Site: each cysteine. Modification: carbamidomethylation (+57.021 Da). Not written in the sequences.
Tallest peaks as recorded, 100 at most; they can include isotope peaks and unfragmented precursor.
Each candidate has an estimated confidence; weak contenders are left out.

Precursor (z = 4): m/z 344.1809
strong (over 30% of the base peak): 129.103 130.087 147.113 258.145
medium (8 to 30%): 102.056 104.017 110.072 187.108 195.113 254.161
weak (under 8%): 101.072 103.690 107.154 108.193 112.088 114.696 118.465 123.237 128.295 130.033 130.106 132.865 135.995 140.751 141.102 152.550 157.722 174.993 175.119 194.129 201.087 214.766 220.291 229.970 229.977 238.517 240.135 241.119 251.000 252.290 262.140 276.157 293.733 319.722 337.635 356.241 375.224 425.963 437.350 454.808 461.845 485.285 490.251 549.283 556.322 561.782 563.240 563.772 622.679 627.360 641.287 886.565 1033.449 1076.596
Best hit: RAKEAAEQDVEK, 99%
Modifications: none; Monoisotopic mass: 1372.6947 Da; Bonds covered: 8 of 11; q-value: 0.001; Source protein: Large ribosomal subunit protein eL13 (Rpl13, P47963); Species: Mus musculus; Observed mass: 1372.694 Da; Order taken from the database: R1-K3, E7-Q8
Explained peaks: 101.072 -> imm. Q, 102.056 -> imm. E, 112.088 -> imm. R-NH3, 129.103 -> y1-H2O, 130.087 -> y1-NH3, 130.106 -> y1-H2O isotope, 147.113 -> y1, 258.145 -> y2-H2O, 276.157 -> y2, 356.241 -> b3, 375.224 -> y3, 485.285 -> b4, 490.251 -> y4, 556.322 -> b5, 627.360 -> b6

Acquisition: Organism: Mus musculus. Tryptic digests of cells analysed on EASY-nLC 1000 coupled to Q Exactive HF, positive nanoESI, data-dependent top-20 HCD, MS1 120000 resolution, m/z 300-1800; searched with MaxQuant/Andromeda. Proteolysis: trypsin. Instrument for these spectra: Q Exactive HF. Where isotope peaks gave a fragment's charge, it was converted to its singly charged m/z.